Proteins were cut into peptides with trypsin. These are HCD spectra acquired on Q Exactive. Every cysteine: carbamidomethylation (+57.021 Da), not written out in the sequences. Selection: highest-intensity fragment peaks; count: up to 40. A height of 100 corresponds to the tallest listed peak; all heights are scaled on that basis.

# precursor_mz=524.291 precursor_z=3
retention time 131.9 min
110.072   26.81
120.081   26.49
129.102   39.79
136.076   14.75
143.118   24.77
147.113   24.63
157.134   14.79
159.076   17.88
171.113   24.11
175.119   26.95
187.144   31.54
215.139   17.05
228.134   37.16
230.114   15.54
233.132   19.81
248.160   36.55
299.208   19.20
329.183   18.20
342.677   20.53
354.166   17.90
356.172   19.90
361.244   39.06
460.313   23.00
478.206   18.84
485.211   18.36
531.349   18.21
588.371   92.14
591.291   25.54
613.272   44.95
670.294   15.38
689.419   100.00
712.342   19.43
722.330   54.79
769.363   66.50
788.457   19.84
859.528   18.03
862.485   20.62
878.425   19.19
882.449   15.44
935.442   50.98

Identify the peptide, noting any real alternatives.
AFHEQVGITGAVLTK (very high, 99%)

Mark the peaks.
[(110.072, "H immonium"), (120.081, "F immonium"), (129.102, "y_1-18"), (147.113, "y_1"), (159.076, "int. TG"), (187.144, "int. IT-28"), (215.139, "int. IT"), (230.114, "int. TGA"), (248.160, "y_2"), (329.183, "int. GITG"), (356.172, "b_3"), (361.244, "y_3"), (460.313, "y_4"), (485.211, "b_4"), (531.349, "y_5"), (588.371, "y_6"), (613.272, "b_5"), (689.419, "y_7"), (712.342, "b_6"), (769.363, "b_7"), (859.528, "y_9"), (882.449, "b_8")]
Likely co-fragmented peptide: IGGVMIMGDR (2+, m/z 524.77): b_2 171.113, y_1 175.119, b_3 228.134, y_4 478.206, y_5 591.291, y_6 722.330, y_8 878.425, y_9 935.442